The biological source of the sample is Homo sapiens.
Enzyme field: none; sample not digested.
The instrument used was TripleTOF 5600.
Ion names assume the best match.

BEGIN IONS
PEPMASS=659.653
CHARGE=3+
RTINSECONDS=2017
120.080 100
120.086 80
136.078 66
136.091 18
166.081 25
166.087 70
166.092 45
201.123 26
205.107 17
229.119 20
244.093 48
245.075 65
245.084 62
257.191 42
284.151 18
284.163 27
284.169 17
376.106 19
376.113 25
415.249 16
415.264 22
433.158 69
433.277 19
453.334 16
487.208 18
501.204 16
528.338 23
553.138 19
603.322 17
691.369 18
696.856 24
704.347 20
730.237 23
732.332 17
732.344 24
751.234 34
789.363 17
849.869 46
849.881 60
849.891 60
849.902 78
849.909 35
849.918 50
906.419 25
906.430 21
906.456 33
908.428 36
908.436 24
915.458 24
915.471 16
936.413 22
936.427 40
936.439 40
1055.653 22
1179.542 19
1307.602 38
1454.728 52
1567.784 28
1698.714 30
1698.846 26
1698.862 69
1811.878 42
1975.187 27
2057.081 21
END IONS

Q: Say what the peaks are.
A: 120.080 = Imm-F, 136.078 = Imm-Y, 166.087 = y1, 245.075 = b2, 376.113 = b3, 704.347 = a6, 732.332 = b6, 789.363 = b7, 849.891 = b14(2+), 906.430 = b15(2+), 908.428 = a8, 936.427 = b8, 1179.542 = b10, 1307.602 = b11, 1811.878 = b15

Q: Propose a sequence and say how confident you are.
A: DEMLSRGFKDQIYDIF
Estimated confidence: 99%

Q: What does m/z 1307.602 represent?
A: That peak, m/z 1307.602, is b11: the first 11 residues (DEMLSRGFKDQ), charge 1+.

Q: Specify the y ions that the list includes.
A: y1.

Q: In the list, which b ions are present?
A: b2, b3, b6, b7, b8, b10, b11, b14 and b15.